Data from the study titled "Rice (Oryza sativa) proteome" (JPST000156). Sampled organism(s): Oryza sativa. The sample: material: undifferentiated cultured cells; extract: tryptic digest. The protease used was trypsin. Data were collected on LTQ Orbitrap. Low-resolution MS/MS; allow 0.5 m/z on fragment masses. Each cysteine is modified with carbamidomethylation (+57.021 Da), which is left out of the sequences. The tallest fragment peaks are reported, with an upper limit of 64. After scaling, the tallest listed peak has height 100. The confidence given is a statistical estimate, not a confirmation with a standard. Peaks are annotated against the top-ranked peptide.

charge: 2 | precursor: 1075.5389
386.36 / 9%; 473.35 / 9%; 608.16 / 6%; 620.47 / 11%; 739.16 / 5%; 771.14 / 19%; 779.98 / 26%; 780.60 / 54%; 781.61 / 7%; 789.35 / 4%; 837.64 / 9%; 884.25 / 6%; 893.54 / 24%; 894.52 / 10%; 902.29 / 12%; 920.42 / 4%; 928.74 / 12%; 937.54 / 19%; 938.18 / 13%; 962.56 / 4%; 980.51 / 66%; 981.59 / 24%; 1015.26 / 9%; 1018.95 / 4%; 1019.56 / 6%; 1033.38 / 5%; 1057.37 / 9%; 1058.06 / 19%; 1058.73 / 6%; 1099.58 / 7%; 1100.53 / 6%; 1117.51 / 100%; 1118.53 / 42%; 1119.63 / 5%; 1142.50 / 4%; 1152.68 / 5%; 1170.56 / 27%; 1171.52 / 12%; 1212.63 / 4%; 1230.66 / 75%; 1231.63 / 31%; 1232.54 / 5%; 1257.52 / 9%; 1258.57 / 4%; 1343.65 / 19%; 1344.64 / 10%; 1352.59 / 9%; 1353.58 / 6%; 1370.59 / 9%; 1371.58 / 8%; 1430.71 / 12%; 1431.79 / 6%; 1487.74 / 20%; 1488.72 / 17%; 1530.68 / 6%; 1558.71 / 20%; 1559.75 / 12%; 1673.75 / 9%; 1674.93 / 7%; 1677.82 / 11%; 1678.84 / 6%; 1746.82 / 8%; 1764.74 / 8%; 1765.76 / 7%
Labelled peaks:
m/z 386.36: y3+
m/z 473.35: y4+
m/z 620.47: y5+
m/z 893.54: y7+
m/z 980.51: y8+
m/z 1117.51: y9+
m/z 1230.66: y10+
m/z 1343.65: y11+
m/z 1430.71: y12+
m/z 1487.74: y13+
m/z 1558.71: y14+
m/z 779.98: y14++
m/z 1673.75: y15+
m/z 837.64: y15++
m/z 937.54: y17++
m/z 1018.95: y18++
m/z 920.42: b9+
m/z 1033.38: b10+
m/z 1170.56: b11+
m/z 1257.52: b12+
m/z 1370.59: b13+
m/z 1530.68: b14+
m/z 1677.82: b15+
m/z 1764.74: b16+
m/z 962.56: y8-H2O+
m/z 1099.58: y9-H2O+
m/z 1212.63: y10-H2O+
m/z 789.35: b8-H2O+
m/z 902.29: b9-H2O+
m/z 1152.68: b11-H2O+
m/z 1352.59: b13-H2O+
m/z 1746.82: b16-H2O+
m/z 1142.50: a11+
m/z 894.52: y7+ 13C
m/z 981.59: y8+ 13C
m/z 1118.53: y9+ 13C
m/z 1171.52: b11+ 13C
m/z 1231.63: y10+ 13C
m/z 1258.57: b12+ 13C
m/z 1344.64: y11+ 13C
m/z 1353.58: b13-H2O+ 13C
m/z 1371.58: b13+ 13C
m/z 1431.79: y12+ 13C
m/z 1488.72: y13+ 13C
m/z 1559.75: y14+ 13C
m/z 1674.93: y15+ 13C
m/z 1678.84: b15+ 13C
m/z 1765.76: b16+ 13C
Rank 1: LYSLDAGSIIHSLCFSPNR
Match probability: 99%
Molecular formula: C95H148N26O29S
Monoisotopic mass: 2149.0626 Da
Matched intensity: 81%
Cleavages seen: 15 of 18
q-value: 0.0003
Taxon: Oryza sativa
Stretches of unproven order: S3-L4, P17-R19